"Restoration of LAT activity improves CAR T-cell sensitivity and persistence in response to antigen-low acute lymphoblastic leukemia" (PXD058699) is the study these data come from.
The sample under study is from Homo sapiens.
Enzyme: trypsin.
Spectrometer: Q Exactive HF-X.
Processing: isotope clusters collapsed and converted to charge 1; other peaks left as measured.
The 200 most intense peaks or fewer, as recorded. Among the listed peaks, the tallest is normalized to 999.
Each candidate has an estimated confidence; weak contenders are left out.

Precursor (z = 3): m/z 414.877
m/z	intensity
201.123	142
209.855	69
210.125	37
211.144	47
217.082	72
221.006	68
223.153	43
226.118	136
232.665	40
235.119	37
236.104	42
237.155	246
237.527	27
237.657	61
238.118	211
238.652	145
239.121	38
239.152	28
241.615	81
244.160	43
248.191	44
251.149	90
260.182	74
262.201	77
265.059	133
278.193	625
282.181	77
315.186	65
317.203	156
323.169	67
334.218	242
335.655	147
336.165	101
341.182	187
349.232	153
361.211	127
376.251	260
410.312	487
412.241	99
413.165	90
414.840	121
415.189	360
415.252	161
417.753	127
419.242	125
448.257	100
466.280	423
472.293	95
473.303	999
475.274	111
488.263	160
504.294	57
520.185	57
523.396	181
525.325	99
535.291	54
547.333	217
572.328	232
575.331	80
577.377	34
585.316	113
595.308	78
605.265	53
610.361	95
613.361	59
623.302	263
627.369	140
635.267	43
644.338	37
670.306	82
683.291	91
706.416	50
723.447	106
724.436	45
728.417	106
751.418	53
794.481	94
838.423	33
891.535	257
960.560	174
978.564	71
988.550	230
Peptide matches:
1) S[Phospho]PSPALHPPQK[Label:2H(4)] | 90%
2) SPS[Phospho]PALHPPQK[Label:2H(4)] | 10%
The fragments leave the site open.
Elemental formula: C52H80[2H]4N15O18P | Monoisotopic mass: 1241.6107 Da | Taxon: Homo sapiens | Residues the ladder does not order: S1-P2, P9-K11
Labelled peaks, assuming the first:
ion	m/z
y4 2+	237.16
y4 2+ iso1	237.66
b2	265.06
int(PAL)	282.18
int(PPQ)	323.17
y3	376.25
int(PALH)	419.24
y4	473.30
b5	520.19
b6-H3PO4	535.29
y5	610.36
y6-NH3	706.42
y6	723.45
y7	794.48
y8	891.54
y9-H2O	960.56
y9	978.56